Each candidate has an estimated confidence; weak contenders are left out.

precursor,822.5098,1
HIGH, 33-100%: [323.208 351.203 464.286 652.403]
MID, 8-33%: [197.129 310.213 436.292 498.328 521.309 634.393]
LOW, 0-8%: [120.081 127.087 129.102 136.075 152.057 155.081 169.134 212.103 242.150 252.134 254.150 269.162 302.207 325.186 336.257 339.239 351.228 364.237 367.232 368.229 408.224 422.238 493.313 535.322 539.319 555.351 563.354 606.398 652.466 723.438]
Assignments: 302.207 [y3 +IGL]; 498.328 [y5 +PV]; 555.351 [y6 +G]; 652.403 [y7 +P]; 723.438 [y8 +A]; 325.186 [b4]; 422.238 [b5 +P]; 521.309 [b6 +V]; 634.393 [b7 +I]; 493.313 [a6]; 606.398 [a7]; 252.134 [PGP internal]; 254.150 [GPV internal]; 310.213 [PVI internal]; 351.203 [PGPV internal]; 367.232 [GPVI internal]; 464.286 [PGPVI internal]
Possible sequences:
  VAPGPVIGL (confident, 99%)
Molecular formula: C39H67N9O10 | Monoisotopic mass: 821.5011 Da | Error: +1.7 ppm | Share of listed intensity explained: 71% | Bonds covered: 7 of 8 | Protein match: SR-related and CTD-associated factor 4 (SCAF4, O95104) | Residues: 834-842 | Order not fixed by the main ion series: G8-L9

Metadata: The specimen is from Homo sapiens. Sample details: extract: HLA-I bound peptides (immunoprecipitation). The peptides were measured without protease digestion. Setup: Orbitrap Fusion Lumos, HCD.